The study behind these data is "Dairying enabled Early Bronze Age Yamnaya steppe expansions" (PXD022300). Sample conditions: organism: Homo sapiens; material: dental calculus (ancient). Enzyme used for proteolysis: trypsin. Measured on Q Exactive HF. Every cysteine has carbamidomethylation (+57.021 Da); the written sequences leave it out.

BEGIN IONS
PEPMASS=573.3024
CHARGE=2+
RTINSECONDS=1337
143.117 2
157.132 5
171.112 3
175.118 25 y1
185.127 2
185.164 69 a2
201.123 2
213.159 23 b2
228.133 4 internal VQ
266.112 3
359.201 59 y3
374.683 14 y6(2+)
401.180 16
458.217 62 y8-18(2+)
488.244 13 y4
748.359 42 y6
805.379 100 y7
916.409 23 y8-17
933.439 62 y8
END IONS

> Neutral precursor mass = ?
1144.590 Da, from (m/z − 1.00728) × 2.

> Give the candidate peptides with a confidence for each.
{"IVQGPYEPSR": "99%"}